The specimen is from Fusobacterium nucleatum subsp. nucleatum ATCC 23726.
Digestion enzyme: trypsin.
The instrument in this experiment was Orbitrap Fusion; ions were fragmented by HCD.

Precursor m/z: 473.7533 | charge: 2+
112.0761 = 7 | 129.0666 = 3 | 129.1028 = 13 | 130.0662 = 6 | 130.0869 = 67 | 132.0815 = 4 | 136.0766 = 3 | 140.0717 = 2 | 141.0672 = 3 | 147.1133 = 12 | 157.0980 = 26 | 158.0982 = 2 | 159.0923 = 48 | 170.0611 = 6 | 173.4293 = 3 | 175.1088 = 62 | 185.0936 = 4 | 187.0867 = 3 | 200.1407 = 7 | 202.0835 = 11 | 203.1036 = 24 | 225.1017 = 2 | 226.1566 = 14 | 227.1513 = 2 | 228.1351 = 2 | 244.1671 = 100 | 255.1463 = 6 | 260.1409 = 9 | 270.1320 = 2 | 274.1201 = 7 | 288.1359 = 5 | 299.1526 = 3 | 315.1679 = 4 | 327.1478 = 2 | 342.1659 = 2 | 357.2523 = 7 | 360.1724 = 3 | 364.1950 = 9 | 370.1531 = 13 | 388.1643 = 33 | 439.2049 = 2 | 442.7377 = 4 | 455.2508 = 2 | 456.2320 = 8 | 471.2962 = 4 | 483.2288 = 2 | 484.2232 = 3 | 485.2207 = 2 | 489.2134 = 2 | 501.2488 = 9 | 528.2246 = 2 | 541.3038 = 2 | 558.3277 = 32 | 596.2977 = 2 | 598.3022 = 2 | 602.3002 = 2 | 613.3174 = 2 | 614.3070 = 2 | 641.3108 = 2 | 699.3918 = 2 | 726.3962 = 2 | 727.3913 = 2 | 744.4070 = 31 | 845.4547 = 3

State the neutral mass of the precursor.
A neutral mass of 945.492 Da follows from (m/z − 1.00728) × 2.

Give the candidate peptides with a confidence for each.
* TTWSNIPK (confidence 99%)

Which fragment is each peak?
  129.1028 y1-18
  130.0869 y1-17
  147.1133 y1
  159.0923 imm(W)
  175.1088 a2
  185.0936 b2-18
  200.1407 NI-28 internal
  202.0835 SN internal
  203.1036 b2
  226.1566 y2-18
  228.1351 NI internal
  244.1671 y2
  260.1409 TW-28 internal
  274.1201 WS internal
  288.1359 TW internal
  315.1679 SNI internal
  357.2523 y3
  364.1950 y6-17^2+
  370.1531 WSN-18 internal
  388.1643 WSN internal
  471.2962 y4
  489.2134 TWSN internal
  501.2488 WSNI internal
  541.3038 y5-17
  558.3277 y5
  726.3962 y6-18
  744.4070 y6
  845.4547 y7